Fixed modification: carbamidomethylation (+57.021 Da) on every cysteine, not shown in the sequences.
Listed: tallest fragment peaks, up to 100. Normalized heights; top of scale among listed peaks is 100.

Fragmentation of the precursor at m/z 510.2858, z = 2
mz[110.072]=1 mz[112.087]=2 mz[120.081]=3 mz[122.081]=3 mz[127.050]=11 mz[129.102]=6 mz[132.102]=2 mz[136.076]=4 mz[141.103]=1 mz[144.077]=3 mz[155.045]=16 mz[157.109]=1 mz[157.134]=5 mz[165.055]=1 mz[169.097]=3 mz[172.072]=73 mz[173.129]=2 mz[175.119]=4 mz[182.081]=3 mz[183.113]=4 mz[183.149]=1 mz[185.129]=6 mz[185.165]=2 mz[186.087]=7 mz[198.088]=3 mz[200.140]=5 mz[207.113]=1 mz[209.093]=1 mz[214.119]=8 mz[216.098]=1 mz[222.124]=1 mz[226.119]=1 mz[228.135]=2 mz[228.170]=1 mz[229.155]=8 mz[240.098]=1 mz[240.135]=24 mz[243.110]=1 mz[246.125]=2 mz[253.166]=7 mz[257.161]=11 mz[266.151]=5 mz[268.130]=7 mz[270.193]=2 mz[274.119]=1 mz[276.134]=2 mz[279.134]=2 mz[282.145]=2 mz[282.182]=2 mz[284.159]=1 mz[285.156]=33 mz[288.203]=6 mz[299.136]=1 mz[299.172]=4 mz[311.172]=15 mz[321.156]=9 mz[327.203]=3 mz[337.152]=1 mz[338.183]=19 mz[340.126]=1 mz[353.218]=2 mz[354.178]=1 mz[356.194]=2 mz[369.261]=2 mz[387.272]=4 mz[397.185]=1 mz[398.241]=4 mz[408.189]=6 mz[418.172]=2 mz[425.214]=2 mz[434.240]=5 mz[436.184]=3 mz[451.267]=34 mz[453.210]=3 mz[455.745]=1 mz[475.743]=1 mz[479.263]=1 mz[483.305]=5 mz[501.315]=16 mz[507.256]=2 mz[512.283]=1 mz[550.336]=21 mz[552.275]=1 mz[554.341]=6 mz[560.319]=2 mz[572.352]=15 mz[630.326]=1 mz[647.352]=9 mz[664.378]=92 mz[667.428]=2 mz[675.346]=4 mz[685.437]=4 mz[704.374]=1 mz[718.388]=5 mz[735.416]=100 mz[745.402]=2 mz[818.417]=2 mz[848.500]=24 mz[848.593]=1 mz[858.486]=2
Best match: GNLANVIRY, weak or GNLANVLRY, weak
These differ only by I and L, which have the same mass.
Measured neutral mass: 1018.557 Da
Peak annotations for the leading candidate:
112.087	immonium R-NH3
136.076	immonium Y
144.077	a2+
155.045	b2-NH3+
157.134	internal-LA-CO
172.072	b2+
182.081	y1+
185.129	internal-LA
186.087	internal-AN
200.140	internal-NL-CO
214.119	internal-NV
228.135	internal-NL
257.161	a3+
268.130	b3-NH3+
270.193	internal-IR
285.156	b3+
299.172	internal-NLA
321.156	y2-NH3+
327.203	internal-NVI
338.183	y2+
356.194	b4+
369.261	internal-VIR
398.241	internal-LANV
434.240	y3-NH3+
451.267	y3+
453.210	b5-NH3+
483.305	internal-NVIR
550.336	y4+
552.275	b6-NH3+
647.352	y5-NH3+
664.378	y5+
718.388	y6-NH3+
735.416	y6+
848.500	y7+

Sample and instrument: Sample source (organism): Caenorhabditis elegans. The sample: strain: syp-4::ha(ie29); gfp::cosa-1(meIs8); genotype: HA-tagged SYP-4, GFP-tagged COSA-1; material: meiotic nuclei from germline; time: young adult (48 hours after L1); medium: peptone-enriched nematode growth medium with E. coli OP50; treatment: bait: anti-HA antibody (SYP-4::HA); extract: anti-HA immunoprecipitation, in-gel digestion. Enzyme: chymotrypsin.